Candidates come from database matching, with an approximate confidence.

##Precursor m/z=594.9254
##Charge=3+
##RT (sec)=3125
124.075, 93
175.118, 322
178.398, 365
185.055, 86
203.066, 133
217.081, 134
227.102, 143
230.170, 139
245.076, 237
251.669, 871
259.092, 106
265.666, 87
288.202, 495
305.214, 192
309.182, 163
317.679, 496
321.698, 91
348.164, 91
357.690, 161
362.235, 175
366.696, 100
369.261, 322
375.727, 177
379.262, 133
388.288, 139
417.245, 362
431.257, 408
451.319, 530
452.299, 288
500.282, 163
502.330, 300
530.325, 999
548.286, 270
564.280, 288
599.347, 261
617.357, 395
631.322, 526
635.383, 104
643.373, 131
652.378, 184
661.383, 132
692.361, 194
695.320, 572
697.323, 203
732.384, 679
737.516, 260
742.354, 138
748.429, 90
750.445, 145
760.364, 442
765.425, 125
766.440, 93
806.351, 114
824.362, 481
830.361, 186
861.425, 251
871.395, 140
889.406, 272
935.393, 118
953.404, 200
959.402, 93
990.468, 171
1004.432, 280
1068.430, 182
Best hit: [TMTpro]-GS[Phospho]VSDEEMM[Oxidation]ELR
Certainty: moderate, 70%
Other contenders: [TMTpro]-GS[Phospho]VSDEEM[Oxidation]MELR (very low, 25%)
Protein: Plastin-2 (LCP1, P13796) | Organism: Homo sapiens | Observed mass: 1781.754 Da
Fragment annotation under the best match: 175.118 y1, 288.202 y2, 417.245 y3, 564.280 y4, 695.320 y5, 348.164 y5(2+), 824.362 y6, 953.404 y7, 1068.430 y8, 362.235 b1, 830.361 b5, 959.402 b6, 500.282 y4-CH4SO, 631.322 y5-CH4SO, 760.364 y6-CH4SO, 806.351 y6-H2O, 889.406 y7-CH4SO, 935.393 y7-H2O, 1004.432 y8-CH4SO, 431.257 b2-H3PO4, 530.325 b3-H3PO4, 617.357 b4-H3PO4, 697.323 b4-H2O, 732.384 b5-H3PO4, 861.425 b6-H3PO4, 990.468 b7-H3PO4, 185.055 SD-H2O internal, 203.066 SD internal, 217.081 DE-CO internal, 245.076 DE internal, 259.092 EE internal, 305.214 cleaved tag

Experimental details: Organism: Homo sapiens. Proteins were proteolysed with trypsin. Fragmentation: HCD; instrument: Orbitrap Fusion Lumos.